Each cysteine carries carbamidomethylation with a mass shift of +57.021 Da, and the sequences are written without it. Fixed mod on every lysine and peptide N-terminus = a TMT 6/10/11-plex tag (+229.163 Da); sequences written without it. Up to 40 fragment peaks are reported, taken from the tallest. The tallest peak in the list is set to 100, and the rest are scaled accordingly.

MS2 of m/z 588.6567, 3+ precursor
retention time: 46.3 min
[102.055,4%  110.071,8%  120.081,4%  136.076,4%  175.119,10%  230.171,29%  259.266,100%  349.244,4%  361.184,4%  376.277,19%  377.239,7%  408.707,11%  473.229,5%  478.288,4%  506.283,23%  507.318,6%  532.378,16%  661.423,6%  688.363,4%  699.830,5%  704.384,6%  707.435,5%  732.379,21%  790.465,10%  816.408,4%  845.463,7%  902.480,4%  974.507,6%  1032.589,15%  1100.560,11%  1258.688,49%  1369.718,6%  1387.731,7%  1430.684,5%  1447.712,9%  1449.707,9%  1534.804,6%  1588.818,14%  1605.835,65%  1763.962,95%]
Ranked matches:
* FEPELEEEKR - 0.99
Chemical formula: C73[13C]8H128N16[15N]2O25 | Calculated monoisotopic mass: 1762.9507 Da | Precursor mass error: -1.4 ppm | Cleavages seen: 8 of 9 | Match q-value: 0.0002 | Protein's organism: Bacillus subtilis | Precursor neutral mass: 1762.948 Da
Fragment ions:
* 102.055 = immonium E
* 120.081 = immonium F
* 175.119 = y1
* 230.171 = whole tag
* 349.244 = a1
* 377.239 = b1
* 478.288 = a2
* 506.283 = b2
* 532.378 = y2
* 661.423 = y3
* 704.384 = a4
* 732.379 = b4
* 790.465 = y4
* 845.463 = b5
* 902.480 = y5-NH3
* 974.507 = b6
* 1032.589 = y6
* 1258.688 = y8
* 1369.718 = y9-H2O
* 1387.731 = y9
* 1763.962 = parent

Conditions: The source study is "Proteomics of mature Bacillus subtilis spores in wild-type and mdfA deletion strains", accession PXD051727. The sample was taken from Bacillus subtilis PY79. Sample details: strain: PY79; material: mature spores; extract: high pH reversed-phase peptide fraction; fraction: 1. Digested with trypsin. The instrument in this experiment was Orbitrap Fusion.